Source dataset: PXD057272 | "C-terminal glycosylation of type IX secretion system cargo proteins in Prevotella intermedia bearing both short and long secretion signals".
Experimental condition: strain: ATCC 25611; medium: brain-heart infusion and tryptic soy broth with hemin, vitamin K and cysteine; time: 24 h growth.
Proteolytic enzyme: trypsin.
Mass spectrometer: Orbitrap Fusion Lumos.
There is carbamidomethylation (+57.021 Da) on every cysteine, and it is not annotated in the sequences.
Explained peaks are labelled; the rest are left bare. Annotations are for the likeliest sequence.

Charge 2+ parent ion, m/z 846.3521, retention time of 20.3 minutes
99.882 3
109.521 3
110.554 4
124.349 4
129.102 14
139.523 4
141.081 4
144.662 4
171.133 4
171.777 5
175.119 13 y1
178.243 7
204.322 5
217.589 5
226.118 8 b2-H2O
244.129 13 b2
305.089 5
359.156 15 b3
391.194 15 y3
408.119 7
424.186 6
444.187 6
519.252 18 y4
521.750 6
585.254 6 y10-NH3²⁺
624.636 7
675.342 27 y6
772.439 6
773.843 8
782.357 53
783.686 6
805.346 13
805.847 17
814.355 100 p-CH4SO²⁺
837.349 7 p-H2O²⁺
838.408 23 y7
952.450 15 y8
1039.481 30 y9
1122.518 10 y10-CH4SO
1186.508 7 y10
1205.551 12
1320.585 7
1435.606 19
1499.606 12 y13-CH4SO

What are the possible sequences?
KDDM(+15.99)M(+15.99)SNYGVQSER (confidence 99%)

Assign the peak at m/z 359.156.
The peak at m/z 359.156 belongs to b3, i.e. the first 3 residues (KDD), charge 1+.

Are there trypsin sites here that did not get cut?
Uncut after K1; total 1.